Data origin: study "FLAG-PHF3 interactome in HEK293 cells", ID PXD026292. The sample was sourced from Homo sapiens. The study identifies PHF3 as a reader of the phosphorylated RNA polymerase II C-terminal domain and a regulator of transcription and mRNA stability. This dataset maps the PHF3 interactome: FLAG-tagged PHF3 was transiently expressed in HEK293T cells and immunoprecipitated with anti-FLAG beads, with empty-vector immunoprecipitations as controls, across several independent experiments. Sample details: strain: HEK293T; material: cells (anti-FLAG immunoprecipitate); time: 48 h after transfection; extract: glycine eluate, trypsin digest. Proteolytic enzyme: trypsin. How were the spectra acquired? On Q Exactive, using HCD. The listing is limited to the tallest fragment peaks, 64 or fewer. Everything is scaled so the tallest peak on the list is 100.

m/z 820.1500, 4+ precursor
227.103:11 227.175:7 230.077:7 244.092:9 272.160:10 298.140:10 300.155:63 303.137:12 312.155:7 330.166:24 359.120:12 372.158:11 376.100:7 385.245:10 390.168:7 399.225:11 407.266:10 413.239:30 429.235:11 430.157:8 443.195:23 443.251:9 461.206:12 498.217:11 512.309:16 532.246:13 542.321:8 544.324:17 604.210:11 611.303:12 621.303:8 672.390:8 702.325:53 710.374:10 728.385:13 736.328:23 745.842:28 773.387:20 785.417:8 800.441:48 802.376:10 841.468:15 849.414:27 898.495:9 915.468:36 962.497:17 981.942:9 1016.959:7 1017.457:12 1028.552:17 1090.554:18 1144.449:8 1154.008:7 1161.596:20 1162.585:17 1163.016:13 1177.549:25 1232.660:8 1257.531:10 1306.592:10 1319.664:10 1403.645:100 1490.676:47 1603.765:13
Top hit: ADIIVSELLGSFADNELSPEC(+45.99)LDGAQHFLK
Reliability: secure
Mods: methylthio (MMTS) blocking on C21
Chemical formula: C144H225N35O48S2
Theoretical neutral mass: 3276.5683 Da
Precursor mass error: +0.8 ppm
Intensity explained: 67%
Bond coverage: 17 of 29
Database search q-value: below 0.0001
Organism: Homo sapiens
Precursor neutral mass: 3276.571 Da
Order taken from the database: A1-I3, S6-E7, L9-F12, A13-E16, G24-A25, F28-K30
Peak annotations:
| m/z | ion |
|---|---|
| 407.266 | y(3) |
| 544.324 | y(4) |
| 672.390 | y(5) |
| 800.441 | y(7) |
| 915.468 | y(8) |
| 1028.552 | y(9) |
| 1177.549 | y(10) |
| 1306.592 | y(11) |
| 1403.645 | y(12) |
| 702.325 | y(12)++ |
| 1490.676 | y(13) |
| 745.842 | y(13)++ |
| 1603.765 | y(14) |
| 1016.959 | y(18)++ |
| 300.155 | b(3) |
| 413.239 | b(4) |
| 512.309 | b(5) |
| 728.385 | b(7) |
| 841.468 | b(8) |
| 1154.008 | y(21)-NH3++ |
| 710.374 | b(7)-H2O |
| 272.160 | a(3) |
| 385.245 | a(4) |
| 227.103 | PE internal |
| 227.175 | II internal |
| 230.077 | DN internal |
| 244.092 | NE internal |
| 312.155 | SEL-H2O internal |
| 330.166 | SEL internal |
| 359.120 | DNE internal |
| 376.100 | PEC(+45.99) internal |
| 429.235 | IVSE internal |
| 430.157 | ADNE internal |
| 443.251 | SELL internal |
| 604.210 | PEC(+45.99)LD internal |
| 1017.457 | y(18)++ isotope |